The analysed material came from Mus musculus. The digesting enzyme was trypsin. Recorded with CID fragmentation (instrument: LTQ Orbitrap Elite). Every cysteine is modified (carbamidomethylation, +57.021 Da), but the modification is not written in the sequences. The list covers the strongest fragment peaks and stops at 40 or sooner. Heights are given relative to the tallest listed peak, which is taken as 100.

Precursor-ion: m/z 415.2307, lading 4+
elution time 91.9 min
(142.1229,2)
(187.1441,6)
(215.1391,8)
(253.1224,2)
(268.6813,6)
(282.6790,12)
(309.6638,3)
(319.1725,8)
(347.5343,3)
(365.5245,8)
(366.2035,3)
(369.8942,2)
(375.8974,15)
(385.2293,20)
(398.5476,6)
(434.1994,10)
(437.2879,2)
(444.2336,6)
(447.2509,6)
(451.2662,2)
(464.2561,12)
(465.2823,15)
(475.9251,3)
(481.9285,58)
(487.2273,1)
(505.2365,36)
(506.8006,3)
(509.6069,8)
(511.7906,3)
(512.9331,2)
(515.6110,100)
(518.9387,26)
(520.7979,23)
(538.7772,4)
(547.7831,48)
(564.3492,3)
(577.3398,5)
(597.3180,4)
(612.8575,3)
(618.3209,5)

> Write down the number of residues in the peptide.
The peptide has 15 residues.

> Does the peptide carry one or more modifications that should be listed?
No modification to report.

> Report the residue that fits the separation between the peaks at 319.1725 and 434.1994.
The residue matching the gap of 115.0269 is aspartate (D), residue mass 115.0269.

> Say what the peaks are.
187.14: a2 | 215.14: b2 | 253.12: y5++ | 282.68: b5++ | 309.66: y6++ | 319.17: y3 | 347.53: b9+++ | 365.52: y10+++ | 366.20: y7++ | 385.23: b10+++ | 398.55: y11+++ | 434.20: y4 | 437.29: a4 | 444.23: y12+++ | 447.25: b12+++ | 451.27: internal-TLHV | 464.26: b8++ | 465.28: b4 | 481.93: y13+++ | 487.23: y5-H2O | 505.24: y5 | 511.79: b9-H2O++ | 515.61: y14+++ | 520.80: b9++ | 538.78: y10-H2O++ | 547.78: y10++ | 564.35: b5 | 577.34: b10++ | 597.32: y11++ | 612.86: b11++ | 618.32: y6

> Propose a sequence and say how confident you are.
ITLHVPEHLIADGSR [near certain, 99%]